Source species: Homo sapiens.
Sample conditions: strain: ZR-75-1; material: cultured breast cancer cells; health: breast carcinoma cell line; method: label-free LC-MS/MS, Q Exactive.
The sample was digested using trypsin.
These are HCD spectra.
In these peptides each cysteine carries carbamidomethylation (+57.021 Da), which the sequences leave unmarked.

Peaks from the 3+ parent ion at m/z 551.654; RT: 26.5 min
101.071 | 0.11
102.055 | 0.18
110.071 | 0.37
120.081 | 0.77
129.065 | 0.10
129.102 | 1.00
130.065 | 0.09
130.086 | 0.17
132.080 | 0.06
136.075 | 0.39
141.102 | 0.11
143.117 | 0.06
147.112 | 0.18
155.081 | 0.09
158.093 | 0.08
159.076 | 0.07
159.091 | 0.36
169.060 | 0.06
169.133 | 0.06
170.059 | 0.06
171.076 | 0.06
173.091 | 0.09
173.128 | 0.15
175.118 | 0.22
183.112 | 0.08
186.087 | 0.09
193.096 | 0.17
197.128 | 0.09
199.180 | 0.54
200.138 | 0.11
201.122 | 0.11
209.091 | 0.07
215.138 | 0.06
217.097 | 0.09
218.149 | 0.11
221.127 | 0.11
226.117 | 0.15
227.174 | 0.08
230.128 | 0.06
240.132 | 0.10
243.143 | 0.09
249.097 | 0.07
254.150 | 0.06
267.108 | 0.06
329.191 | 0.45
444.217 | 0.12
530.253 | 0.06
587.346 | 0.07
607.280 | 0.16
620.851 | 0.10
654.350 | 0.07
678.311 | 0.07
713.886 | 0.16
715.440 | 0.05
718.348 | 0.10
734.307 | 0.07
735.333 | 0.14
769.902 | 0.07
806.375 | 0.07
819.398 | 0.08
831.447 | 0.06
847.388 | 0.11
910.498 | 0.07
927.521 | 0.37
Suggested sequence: LLWANKPDKLQQAK, 0.99
PTMs: none | Monoisotopic mass: 1651.9410 Da | Backbone bonds with an ion: 7 of 13 | Stretches of unproven order: A4-K6, P7-D8, L10-Q12
Fragment matches: 101.071 (imm. Q); 129.102 (y1-H2O); 130.086 (y1-NH3); 147.112 (y1); 159.091 (imm. W); 199.180 (a2); 200.138 (y2-H2O); 201.122 (y2-NH3); 218.149 (y2); 227.174 (b2); 587.346 (y5); 620.851 (y11^2); 713.886 (y12^2); 715.440 (y6); 910.498 (y8-NH3); 927.521 (y8)